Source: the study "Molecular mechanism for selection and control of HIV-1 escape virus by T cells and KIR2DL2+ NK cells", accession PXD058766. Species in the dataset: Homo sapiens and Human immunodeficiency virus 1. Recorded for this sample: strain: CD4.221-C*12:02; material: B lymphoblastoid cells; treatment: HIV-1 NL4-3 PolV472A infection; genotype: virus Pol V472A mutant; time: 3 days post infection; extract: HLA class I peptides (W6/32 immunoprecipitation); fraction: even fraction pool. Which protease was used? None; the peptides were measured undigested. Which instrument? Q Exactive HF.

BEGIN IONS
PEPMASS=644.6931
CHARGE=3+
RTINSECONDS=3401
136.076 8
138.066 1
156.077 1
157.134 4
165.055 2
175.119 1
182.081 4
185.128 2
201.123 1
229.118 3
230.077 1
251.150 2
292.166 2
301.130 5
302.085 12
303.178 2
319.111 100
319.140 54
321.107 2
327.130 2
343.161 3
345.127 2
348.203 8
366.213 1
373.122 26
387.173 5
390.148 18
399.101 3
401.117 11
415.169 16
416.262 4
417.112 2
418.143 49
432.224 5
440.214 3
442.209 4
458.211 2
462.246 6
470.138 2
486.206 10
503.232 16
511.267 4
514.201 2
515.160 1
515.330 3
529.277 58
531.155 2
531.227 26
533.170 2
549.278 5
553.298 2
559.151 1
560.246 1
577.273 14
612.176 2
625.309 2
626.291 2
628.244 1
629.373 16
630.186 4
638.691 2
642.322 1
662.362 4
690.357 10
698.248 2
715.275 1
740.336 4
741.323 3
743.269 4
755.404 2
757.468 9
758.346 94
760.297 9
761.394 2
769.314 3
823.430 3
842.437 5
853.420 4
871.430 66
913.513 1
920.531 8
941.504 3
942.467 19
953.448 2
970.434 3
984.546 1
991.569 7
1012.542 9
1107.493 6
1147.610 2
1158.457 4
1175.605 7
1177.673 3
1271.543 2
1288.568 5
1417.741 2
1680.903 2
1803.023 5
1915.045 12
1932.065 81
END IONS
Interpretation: EERNLLSVAYKNVIGAR, 0.90
PTMs: none
Backbone bonds with an ion: 12 of 16
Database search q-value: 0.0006
Residues whose order the peaks leave open: E2-L5, G15-A16
Assignments: 175.119 -> y1+, 303.178 -> y3+, 416.262 -> y4+, 515.330 -> y5+, 629.373 -> y6+, 757.468 -> y7+, 920.531 -> y8+, 991.569 -> y9+, 1177.673 -> y11+, 1803.023 -> y16+, 642.322 -> b5+, 755.404 -> b6+, 842.437 -> b7+, 941.504 -> b8+, 1012.542 -> b9+, 1175.605 -> b10+, 1417.741 -> b12+, 462.246 -> b8-H2O++, 913.513 -> a8+, 984.546 -> a9+, 1147.610 -> a10+, 638.691 -> parent-H2O+++, 1932.065 -> parent+, 136.076 -> immonium Y